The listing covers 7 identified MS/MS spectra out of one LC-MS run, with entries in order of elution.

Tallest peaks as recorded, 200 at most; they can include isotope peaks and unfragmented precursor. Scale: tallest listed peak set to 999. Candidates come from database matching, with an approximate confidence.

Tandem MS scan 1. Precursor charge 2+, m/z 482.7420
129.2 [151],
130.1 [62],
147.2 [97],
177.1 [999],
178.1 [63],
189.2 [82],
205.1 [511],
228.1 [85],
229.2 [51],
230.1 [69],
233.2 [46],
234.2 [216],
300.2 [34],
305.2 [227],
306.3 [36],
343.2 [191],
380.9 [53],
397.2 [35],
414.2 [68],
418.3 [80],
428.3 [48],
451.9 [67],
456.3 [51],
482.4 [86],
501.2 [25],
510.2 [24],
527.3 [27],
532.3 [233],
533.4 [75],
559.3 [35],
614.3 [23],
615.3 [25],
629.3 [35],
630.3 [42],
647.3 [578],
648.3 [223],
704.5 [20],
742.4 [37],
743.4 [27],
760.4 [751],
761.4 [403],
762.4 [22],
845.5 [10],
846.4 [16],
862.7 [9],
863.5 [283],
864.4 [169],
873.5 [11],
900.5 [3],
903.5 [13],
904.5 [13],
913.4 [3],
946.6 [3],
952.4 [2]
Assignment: TCLDNLASK, 0.90
Observed mass: 963.469 Da
Identified fragments:
- 129.2: y1-H2O
- 147.2: y1
- 177.1: a2
- 205.1: b2
- 234.2: y2
- 300.2: b3-H2O
- 305.2: y3
- 380.9: y7²⁺
- 418.3: y4
- 532.3: y5
- 533.4: y5+i
- 629.3: y6-H2O
- 630.3: y6-NH3
- 647.3: y6
- 648.3: y6+i
- 742.4: y7-H2O
- 760.4: y7
- 761.4: y7+i
- 845.5: y8-H2O
- 863.5: y8
- 864.4: y8+i

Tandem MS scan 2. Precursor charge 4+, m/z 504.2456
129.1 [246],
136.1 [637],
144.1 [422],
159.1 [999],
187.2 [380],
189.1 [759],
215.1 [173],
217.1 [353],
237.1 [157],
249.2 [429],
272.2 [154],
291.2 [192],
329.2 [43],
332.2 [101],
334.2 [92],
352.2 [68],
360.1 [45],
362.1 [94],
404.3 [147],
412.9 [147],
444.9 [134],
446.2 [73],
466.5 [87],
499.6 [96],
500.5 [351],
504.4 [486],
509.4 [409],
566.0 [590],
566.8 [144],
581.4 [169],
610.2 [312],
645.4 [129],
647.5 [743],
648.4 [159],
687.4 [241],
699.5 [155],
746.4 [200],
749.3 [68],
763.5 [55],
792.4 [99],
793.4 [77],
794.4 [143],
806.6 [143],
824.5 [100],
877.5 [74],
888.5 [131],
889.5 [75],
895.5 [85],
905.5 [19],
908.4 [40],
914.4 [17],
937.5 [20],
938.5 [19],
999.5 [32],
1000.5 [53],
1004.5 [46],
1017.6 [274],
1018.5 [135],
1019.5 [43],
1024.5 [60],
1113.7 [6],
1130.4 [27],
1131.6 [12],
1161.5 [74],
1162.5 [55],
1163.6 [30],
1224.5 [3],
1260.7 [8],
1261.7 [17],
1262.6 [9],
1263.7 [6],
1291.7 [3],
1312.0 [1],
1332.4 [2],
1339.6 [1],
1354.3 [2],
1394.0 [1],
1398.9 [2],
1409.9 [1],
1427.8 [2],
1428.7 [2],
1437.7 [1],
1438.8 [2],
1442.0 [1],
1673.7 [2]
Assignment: SVSEDVHVHSLHCYFVR, 0.90
Observed mass: 2012.953 Da
Identified fragments:
- 136.1: immonium Y
- 159.1: a2
- 187.2: b2
- 360.1: b10³⁺
- 404.3: y3-NH3
- 412.9: y6²⁺
- 466.5: y11³⁺
- 581.4: y9²⁺
- 610.2: y15³⁺
- 687.4: y5
- 699.5: y11²⁺
- 749.3: y12²⁺
- 806.6: y13²⁺
- 824.5: y6
- 1024.5: y8
- 1161.5: y9
- 1162.5: y9+i
- 1260.7: y10

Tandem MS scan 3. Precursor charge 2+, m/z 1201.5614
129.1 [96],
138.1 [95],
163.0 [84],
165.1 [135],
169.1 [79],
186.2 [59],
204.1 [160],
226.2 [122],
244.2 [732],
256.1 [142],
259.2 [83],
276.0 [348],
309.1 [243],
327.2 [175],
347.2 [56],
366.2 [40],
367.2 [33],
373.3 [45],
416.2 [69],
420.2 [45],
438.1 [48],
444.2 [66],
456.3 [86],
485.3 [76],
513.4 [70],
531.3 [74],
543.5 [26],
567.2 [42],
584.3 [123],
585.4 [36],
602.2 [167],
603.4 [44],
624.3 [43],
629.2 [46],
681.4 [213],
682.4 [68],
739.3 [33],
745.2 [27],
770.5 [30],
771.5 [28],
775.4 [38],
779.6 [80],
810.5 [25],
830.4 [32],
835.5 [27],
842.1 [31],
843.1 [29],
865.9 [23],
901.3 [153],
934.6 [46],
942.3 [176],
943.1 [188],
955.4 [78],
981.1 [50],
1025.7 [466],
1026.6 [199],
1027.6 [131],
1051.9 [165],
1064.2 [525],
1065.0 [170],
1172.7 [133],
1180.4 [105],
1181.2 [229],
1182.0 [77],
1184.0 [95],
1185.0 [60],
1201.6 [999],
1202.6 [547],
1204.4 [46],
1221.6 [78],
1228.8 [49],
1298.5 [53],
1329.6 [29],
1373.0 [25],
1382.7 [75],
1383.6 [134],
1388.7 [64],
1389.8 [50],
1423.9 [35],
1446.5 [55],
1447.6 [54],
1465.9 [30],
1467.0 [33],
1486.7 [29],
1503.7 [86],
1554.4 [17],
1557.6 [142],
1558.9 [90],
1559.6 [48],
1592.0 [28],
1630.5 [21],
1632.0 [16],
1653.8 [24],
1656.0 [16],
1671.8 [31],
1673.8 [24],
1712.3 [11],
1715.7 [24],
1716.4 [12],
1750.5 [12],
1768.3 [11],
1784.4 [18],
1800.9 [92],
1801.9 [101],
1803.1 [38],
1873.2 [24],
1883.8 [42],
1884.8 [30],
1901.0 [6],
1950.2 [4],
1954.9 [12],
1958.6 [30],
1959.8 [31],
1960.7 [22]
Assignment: FQPASAPAEDCISSSTEPKPDPK, 0.90
Observed mass: 2401.108 Da
Identified fragments:
- 129.1: y1-H2O
- 226.2: y2-H2O
- 244.2: y2
- 259.2: b2-NH3
- 276.0: b2
- 373.3: b3
- 416.2: a4
- 438.1: y4-H2O
- 444.2: b4
- 456.3: y4
- 513.4: b5-H2O
- 531.3: b5
- 567.2: y5-NH3
- 584.3: y5 or b6-H2O
- 602.2: b6
- 603.4: b6+i
- 681.4: y6
- 770.5: b8
- 810.5: y7
- 901.3: y17²⁺
- 1064.2: y21²⁺
- 1172.7: y11
- 1388.7: y13
- 1389.8: y13+i
- 1486.7: y14-NH3
- 1503.7: y14
- 1800.9: y17
- 1801.9: y17+i

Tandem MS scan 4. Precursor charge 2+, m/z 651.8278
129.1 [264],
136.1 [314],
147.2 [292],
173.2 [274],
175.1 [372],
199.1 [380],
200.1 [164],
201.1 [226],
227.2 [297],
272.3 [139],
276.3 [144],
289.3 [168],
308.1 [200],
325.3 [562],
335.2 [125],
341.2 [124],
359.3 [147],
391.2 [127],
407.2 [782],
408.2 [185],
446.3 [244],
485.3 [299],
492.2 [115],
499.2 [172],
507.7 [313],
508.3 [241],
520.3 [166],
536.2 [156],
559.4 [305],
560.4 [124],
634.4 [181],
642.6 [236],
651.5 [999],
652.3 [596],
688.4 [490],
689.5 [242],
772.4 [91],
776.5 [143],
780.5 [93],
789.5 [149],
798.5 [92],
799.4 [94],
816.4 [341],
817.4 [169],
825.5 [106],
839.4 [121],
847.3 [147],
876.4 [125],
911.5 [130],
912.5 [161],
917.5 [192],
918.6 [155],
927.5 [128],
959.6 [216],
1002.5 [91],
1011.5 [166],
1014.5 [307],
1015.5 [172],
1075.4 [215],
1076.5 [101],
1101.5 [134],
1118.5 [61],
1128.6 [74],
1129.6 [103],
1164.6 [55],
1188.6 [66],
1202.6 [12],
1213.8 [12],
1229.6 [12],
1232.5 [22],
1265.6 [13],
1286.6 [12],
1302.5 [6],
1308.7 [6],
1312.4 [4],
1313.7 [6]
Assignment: ACGGPTQELSALR, 0.90
Observed mass: 1301.641 Da
Identified fragments:
- 147.2: a2
- 175.1: y1 or b2
- 341.2: y3-H2O
- 359.3: y3
- 446.3: y4
- 507.7: y9²⁺
- 536.2: y10²⁺
- 559.4: y5
- 560.4: y5+i
- 642.6: parent-H2O²⁺
- 688.4: y6
- 689.5: y6+i
- 798.5: y7-H2O
- 816.4: y7
- 817.4: y7+i
- 839.4: b9-H2O
- 917.5: y8
- 927.5: b10-NH3
- 1014.5: y9
- 1128.6: y11

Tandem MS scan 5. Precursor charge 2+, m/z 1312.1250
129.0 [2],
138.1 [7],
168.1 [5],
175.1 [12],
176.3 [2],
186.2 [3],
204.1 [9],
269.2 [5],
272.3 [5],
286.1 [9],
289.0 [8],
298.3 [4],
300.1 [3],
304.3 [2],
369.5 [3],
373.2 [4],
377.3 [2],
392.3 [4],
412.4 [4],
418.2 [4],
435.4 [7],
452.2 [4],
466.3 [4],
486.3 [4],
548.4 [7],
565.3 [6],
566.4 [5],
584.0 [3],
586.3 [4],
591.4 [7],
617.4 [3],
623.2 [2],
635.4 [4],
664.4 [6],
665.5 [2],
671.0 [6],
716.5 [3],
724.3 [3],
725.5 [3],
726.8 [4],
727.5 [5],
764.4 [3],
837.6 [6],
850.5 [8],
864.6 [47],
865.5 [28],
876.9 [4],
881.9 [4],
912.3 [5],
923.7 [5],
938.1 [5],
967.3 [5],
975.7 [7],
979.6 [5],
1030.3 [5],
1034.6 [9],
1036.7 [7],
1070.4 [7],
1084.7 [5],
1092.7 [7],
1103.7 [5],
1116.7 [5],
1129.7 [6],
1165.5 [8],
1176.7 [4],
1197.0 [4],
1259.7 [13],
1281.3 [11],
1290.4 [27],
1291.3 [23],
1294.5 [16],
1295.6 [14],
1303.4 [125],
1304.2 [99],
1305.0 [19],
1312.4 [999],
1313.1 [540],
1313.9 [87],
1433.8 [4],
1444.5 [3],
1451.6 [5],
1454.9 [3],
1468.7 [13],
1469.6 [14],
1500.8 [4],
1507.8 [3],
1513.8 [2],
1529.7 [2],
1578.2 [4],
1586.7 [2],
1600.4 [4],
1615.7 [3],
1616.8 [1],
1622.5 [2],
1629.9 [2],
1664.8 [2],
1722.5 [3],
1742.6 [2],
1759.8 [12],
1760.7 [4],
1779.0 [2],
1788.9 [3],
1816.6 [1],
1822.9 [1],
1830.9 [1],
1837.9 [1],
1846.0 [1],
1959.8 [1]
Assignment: ERPTPSLNNNCTTSEDSLVLYNR, 0.90
Observed mass: 2622.235 Da
Identified fragments:
- 175.1: y1
- 269.2: b2-NH3
- 286.1: b2
- 289.0: y2
- 435.4: y3-NH3
- 452.2: y3
- 466.3: b4-H2O
- 548.4: y4-NH3
- 565.3: y4
- 664.4: y5
- 665.5: y5+i
- 764.4: b7-NH3
- 864.6: y7
- 865.5: y7+i
- 979.6: y8
- 1303.4: parent-H2O²⁺
- 1500.8: y13
- 1759.8: b16
- 1760.7: b16+i
- 1959.8: b18

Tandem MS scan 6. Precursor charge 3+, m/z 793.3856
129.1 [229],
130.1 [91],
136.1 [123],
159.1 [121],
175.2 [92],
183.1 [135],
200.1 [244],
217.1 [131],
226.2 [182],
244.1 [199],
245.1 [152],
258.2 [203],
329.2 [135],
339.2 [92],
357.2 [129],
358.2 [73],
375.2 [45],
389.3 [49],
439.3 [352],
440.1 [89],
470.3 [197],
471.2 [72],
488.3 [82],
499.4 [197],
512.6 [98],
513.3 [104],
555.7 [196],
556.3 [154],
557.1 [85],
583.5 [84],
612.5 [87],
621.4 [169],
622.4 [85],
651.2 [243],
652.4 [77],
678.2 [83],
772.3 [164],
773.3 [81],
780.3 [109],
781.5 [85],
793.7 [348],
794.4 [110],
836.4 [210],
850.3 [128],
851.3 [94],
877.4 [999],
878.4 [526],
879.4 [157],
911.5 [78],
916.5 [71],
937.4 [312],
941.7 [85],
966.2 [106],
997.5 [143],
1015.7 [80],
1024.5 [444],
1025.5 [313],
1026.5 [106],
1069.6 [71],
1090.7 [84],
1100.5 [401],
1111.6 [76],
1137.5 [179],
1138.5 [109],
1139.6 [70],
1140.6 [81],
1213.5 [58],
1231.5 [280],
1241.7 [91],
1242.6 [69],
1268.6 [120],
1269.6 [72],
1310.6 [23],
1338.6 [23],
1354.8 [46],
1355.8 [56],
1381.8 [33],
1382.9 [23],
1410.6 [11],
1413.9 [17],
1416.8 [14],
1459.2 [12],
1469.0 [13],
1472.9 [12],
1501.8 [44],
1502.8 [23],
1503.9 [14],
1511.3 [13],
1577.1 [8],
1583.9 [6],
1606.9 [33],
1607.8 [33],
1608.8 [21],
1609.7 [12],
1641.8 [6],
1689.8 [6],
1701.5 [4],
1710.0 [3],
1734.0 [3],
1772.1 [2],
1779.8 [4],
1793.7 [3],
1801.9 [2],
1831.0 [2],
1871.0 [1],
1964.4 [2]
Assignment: AQSNGKWPQIMIFPEGTCTNR, 0.90
Observed mass: 2377.135 Da
Identified fragments:
- 159.1: immonium W
- 175.2: y1
- 183.1: b2-NH3
- 200.1: b2
- 439.3: y8²⁺
- 499.4: b9²⁺
- 512.6: y9²⁺
- 555.7: b10²⁺
- 612.5: b11-H2O²⁺
- 621.4: b11²⁺
- 651.2: y6
- 652.4: y6+i
- 678.2: b12²⁺
- 772.3: b7
- 773.3: b7+i
- 780.3: y7
- 877.4: y8
- 878.4: y8+i
- 997.5: b9
- 1024.5: y9
- 1025.5: y9+i
- 1137.5: y10
- 1138.5: y10+i
- 1241.7: b11
- 1242.6: b11+i
- 1268.6: y11
- 1269.6: y11+i
- 1354.8: b12
- 1381.8: y12
- 1382.9: y12+i
- 1501.8: b13
- 1502.8: b13+i
- 1606.9: y14
- 1607.8: y14+i

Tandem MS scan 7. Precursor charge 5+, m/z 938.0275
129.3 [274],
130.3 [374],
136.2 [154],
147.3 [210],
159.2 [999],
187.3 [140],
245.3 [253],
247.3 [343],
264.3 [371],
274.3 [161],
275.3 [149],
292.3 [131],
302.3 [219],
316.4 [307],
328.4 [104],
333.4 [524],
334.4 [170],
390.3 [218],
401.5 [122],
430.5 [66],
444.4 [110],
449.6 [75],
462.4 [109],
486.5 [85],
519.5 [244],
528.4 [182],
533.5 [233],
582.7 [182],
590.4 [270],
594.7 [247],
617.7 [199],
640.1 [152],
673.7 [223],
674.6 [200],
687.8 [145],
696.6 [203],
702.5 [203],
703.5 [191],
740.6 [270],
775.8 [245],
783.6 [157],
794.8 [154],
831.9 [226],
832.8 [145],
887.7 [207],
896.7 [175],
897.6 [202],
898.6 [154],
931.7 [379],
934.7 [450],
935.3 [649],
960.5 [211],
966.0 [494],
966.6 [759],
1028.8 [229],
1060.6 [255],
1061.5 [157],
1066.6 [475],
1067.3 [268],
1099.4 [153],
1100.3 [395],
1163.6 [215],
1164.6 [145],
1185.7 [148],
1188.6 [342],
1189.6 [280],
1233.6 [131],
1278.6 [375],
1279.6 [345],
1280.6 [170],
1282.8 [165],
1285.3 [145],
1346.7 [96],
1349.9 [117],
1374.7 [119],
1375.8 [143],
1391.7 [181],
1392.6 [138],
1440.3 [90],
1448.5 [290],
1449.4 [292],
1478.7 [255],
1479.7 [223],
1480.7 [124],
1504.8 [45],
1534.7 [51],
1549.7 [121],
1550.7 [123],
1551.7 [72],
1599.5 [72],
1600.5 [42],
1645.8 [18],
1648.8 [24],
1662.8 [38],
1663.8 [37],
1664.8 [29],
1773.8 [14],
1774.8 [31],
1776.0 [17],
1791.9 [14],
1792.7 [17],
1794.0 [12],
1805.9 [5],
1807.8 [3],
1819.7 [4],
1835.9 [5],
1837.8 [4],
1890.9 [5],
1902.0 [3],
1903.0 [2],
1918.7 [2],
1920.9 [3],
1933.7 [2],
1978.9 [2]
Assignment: QYDEALNKQDWVDGEPTEAEKDFWELASLDCYNHLAEWK, 0.90
Observed mass: 4685.101 Da
Identified fragments:
- 136.2: immonium Y
- 147.3: y1
- 159.2: immonium W
- 264.3: a2
- 292.3: b2
- 333.4: y2
- 449.6: y7²⁺
- 462.4: y3
- 533.5: y4
- 640.1: y10²⁺
- 696.6: b11²⁺ or y11²⁺
- 783.6: y6
- 831.9: b14²⁺ or y14²⁺
- 896.7: b15²⁺ or y15²⁺
- 897.6: y7
- 934.7: parent-H2O⁵⁺
- 966.0: y24³⁺ or b24³⁺
- 1060.6: y8
- 1061.5: y8+i
- 1066.6: y27³⁺
- 1099.4: y28³⁺ or b28³⁺
- 1163.6: y9
- 1164.6: y9+i
- 1188.6: b10-NH3
- 1189.6: b10-NH3+i
- 1278.6: y10
- 1279.6: y10+i
- 1374.7: b11-NH3 or y11-NH3
- 1391.7: y11 or b11
- 1448.5: y24²⁺ or b24²⁺
- 1478.7: y12
- 1479.7: y12+i
- 1549.7: y13
- 1550.7: y13+i

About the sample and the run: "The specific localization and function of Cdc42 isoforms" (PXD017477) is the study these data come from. Source organism: Homo sapiens. GFP-Trap pull-down from transfected HEK cell lysates, on-bead trypsin/LysC digestion, C18 StageTip desalting; nanoLC C18 50 cm, 100 min gradient, Orbitrap Fusion with HCD and ion-trap MS/MS; Sequest HT/Proteome Discoverer search results (.msf). Recorded for this sample: strain: HEK; material: cell lysate; extract: GFP-Trap immunoprecipitation, on-bead trypsin/LysC digest; time: 2 days after transfection. Peptides were produced with trypsin as the protease. Fragment spectra were generated by HCD and measured on Orbitrap Fusion. Fragment tolerance: 0.5 m/z.